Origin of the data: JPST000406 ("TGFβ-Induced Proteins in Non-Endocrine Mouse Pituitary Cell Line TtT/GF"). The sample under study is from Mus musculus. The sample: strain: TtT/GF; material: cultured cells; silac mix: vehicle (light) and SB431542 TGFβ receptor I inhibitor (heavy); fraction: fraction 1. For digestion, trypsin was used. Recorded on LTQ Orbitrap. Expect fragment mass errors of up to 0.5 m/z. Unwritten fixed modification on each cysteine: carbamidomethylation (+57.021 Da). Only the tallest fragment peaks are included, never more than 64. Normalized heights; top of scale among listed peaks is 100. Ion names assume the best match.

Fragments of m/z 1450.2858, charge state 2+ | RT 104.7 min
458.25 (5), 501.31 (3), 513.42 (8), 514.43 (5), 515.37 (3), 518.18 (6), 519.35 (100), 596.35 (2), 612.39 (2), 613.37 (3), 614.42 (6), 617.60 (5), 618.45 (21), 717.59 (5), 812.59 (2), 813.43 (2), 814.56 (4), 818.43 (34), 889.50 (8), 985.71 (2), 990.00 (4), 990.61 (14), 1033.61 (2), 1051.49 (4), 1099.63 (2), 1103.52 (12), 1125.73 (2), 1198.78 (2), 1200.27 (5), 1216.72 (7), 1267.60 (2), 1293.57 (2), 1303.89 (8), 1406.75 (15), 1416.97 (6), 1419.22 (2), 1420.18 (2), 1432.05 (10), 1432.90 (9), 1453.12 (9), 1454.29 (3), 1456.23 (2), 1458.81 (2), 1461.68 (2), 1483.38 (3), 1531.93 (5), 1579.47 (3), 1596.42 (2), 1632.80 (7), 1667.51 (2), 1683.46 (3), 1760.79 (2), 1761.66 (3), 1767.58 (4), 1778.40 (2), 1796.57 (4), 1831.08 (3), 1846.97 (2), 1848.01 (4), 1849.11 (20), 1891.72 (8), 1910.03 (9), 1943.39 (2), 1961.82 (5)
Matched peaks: {"y5": 519.35, "y6": 618.45, "y7": 717.59, "y8": 818.43, "y9": 889.50, "y10": 990.61, "y11": 1103.52, "y12": 1216.72, "y13": 1303.89, "y14": 1416.97, "y15": 1531.93, "y16": 1632.80, "y18": 1849.11, "y23^2": 1200.27, "b7": 614.42, "b11": 1051.49, "b13": 1267.60, "b19": 1910.03, "y18-18": 1831.08, "b7-18": 596.35, "b11-18": 1033.61}
Matches:
  VGSAADIPINISETDLSLLTATVVPPSGR(+6.02) [confident]
Modified residues: a heavy SILAC label on R29
Elemental formula: C120[13C]6H213N33O44
Calculated monoisotopic mass: 2898.5645 Da
Precursor error: -2.6 ppm
Backbone bonds with an ion: 15 of 28
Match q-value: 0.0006
Protein match: Filamin-A (Flna, Q8BTM8)
Position in protein: 1965-1993
Species: Mus musculus
Neutral mass: 2898.557 Da
Stretches of unproven order: V1-D6, P8-I11, S12-E13, P25-R29